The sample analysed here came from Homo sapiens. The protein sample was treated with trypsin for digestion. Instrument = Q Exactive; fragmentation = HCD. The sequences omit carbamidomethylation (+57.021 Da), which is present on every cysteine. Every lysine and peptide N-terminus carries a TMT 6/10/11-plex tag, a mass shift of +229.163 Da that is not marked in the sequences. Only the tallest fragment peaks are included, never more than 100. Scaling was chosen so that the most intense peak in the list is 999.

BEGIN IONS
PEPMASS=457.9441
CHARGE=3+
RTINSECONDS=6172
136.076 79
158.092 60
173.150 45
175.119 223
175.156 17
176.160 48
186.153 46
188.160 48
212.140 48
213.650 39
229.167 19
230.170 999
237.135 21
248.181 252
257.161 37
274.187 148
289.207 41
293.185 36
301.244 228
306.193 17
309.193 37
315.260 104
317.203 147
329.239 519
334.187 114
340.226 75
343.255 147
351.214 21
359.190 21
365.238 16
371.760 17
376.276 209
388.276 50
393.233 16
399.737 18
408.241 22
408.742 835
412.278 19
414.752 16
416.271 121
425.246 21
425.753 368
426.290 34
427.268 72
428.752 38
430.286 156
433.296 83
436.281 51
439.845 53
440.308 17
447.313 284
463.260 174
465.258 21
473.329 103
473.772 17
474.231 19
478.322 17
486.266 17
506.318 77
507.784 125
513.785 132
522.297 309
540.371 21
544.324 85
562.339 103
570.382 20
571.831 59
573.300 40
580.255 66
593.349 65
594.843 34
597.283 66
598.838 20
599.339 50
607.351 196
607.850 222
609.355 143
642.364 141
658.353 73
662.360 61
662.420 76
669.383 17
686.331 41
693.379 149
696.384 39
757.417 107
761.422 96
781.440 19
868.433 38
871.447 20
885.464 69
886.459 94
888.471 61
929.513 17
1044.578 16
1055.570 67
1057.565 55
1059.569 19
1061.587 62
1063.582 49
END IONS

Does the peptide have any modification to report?
Negative.

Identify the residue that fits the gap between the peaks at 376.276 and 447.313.
The difference is 71.037, which corresponds to alanine (A), residue mass 71.037.

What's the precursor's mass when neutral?
The expression (m/z − 1.00728) × 3 evaluates to 1370.810 Da.

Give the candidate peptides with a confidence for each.
VPPRMDAK
Reliability: firm

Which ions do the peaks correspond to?
230.170: whole tag, 301.244: a1, 329.239: b1, 340.226: b4++, 351.214: internal-PPR, 376.276: y1, 425.246: y5++, 426.290: b2, 430.286: y2-NH3, 447.313: y2, 463.260: b6++, 465.258: y6-NH3++, 473.772: y6++, 513.785: y7-NH3++, 522.297: y7++, 544.324: y3-H2O, 562.339: y3, 597.283: internal-PPRMD, 662.420: b4-NH3, 693.379: y4, 929.513: y6-NH3

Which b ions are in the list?
b1, b2, b4 and b6.

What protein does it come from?
Serotransferrin (TF, P02787), residues 324 to 331.

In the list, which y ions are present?
y1, y2, y3, y4, y5, y6 and y7.

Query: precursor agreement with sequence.
The deviation from the calculated m/z of 457.9443 is -0.4 ppm.